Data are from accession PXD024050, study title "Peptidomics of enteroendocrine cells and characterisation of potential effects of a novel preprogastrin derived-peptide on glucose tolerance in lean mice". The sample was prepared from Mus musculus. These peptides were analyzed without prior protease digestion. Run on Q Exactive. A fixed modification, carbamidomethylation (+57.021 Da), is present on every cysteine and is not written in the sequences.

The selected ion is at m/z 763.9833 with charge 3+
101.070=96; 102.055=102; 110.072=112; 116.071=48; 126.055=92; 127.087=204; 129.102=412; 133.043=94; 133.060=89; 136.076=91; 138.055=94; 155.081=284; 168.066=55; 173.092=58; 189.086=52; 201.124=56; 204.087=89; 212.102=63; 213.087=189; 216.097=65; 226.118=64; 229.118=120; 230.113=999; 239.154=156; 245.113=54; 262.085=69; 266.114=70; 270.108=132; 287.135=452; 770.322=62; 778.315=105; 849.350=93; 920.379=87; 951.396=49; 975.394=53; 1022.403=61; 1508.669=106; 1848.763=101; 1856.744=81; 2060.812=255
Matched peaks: 230.113 is y2, 287.135 is y3, 155.081 is GP internal, 2060.812 is b18, 127.087 is GP-CO internal, 213.087 is y2-NH3, 270.108 is y3-NH3, 229.118 is b2, 778.315 is b6, 102.055 is imm E, 133.043 is imm C(cam), 849.350 is b7, 133.060 is y1, 920.379 is b8, 1856.744 is b16-H2O, 262.085 is TC internal, 212.102 is y2-H2O, 770.322 is b13^2, 1022.403 is b18-NH3^2, 201.124 is a2, 189.086 is ST internal
Peptide call: LDTCCKAADKDTCFSTEGPN
Estimated probability: 90%
Modifications: only the fixed ones
Error: -2.9 ppm
Share of listed intensity explained: 66%
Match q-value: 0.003
Source protein: Albumin (Alb, P07724)
Residues: 579-598
Protein's organism: Mus musculus
Neutral mass: 2288.928 Da
Residues whose order the peaks leave open: L1-D2, T3-K6, D9-C13, F14-E17